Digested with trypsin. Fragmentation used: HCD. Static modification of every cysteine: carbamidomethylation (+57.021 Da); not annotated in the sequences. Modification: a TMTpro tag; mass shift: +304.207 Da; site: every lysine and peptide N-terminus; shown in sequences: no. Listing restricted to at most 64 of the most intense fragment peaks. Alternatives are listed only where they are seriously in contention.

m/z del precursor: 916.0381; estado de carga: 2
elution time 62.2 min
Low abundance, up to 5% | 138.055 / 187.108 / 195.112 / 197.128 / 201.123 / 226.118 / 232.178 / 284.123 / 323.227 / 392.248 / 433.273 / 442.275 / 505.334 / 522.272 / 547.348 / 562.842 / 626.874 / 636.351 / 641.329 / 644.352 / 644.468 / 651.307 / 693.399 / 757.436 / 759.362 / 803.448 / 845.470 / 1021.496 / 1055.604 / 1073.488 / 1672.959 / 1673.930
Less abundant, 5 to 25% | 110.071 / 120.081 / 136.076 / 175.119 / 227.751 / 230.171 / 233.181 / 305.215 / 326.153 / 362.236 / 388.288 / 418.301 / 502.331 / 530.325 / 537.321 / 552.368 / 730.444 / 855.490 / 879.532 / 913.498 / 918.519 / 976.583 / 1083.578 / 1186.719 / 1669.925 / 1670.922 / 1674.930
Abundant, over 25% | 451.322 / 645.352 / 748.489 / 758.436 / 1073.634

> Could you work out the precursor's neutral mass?
Taking the proton mass 1.00728 off the m/z and then multiplying by 2 gives 1830.062 Da.

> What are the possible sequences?
GPADLPPMPVTK (99%)

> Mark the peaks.
645.352 b4, 1073.634 y7, 748.489 y4, 758.436 b5, 451.322 y1, 552.368 y2, 305.215 whole tag, 362.236 b1, 976.583 y6, 855.490 b6, 1186.719 y8, 879.532 y5, 537.321 y7++, 1083.578 b8, 530.325 b3, 730.444 a5, 326.153 internal-PPM, 502.331 a3, 284.123 internal-PAD, 522.272 internal-PPMPV, 195.112 internal-PP, 197.128 internal-PV, 201.123 internal-VT